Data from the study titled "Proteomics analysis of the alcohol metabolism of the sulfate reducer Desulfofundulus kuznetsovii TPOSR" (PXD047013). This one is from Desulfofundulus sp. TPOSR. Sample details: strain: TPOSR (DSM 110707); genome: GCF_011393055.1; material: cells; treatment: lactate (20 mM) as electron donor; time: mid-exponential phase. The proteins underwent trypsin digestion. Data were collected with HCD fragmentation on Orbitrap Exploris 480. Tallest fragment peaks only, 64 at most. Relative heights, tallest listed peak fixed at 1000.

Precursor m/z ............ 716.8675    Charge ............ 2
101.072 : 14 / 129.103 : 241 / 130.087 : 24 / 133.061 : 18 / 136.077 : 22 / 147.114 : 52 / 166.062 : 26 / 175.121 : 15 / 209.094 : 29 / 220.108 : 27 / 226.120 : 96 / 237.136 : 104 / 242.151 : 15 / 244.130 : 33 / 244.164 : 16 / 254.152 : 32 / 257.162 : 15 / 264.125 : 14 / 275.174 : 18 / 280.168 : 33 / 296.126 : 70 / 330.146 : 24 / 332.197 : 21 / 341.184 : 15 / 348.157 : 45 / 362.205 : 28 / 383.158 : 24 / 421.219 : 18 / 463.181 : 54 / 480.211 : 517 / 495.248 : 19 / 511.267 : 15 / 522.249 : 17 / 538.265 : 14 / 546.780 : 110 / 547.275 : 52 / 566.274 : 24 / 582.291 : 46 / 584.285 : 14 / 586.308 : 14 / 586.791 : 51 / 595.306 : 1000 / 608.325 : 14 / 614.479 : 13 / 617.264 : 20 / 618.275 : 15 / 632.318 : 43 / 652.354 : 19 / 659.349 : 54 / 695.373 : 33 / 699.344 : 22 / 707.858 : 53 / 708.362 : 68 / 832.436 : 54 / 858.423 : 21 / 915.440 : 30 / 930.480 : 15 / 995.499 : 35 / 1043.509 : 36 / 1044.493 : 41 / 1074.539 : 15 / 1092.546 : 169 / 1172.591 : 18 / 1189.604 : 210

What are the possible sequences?
DKPPYHLSYGQK (confident)

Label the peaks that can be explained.
* 147.114 = y1
* 275.174 = y2
* 332.197 = y3
* 582.291 = y5
* 695.373 = y6
* 832.436 = y7
* 995.499 = y8
* 1092.546 = y9
* 546.780 = y9²⁺
* 1189.604 = y10
* 595.306 = y10²⁺
* 659.349 = y11²⁺
* 244.130 = b2
* 341.184 = b3
* 129.103 = y1-H2O
* 130.087 = y1-NH3
* 257.162 = y2-H2O
* 1074.539 = y9-H2O
* 538.265 = y9-NH3²⁺
* 586.308 = y10-H2O²⁺
* 586.791 = y10-NH3²⁺
* 226.120 = b2-H2O
* 707.858 = p-H2O²⁺
* 511.267 = int PYHL
* 608.325 = int PPYHL
* 101.072 = imm Q
* 136.077 = imm Y
* 708.362 = p-H2O²⁺+i

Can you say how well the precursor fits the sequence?
With a calculated m/z of 716.8646, the error comes to +4.0 ppm.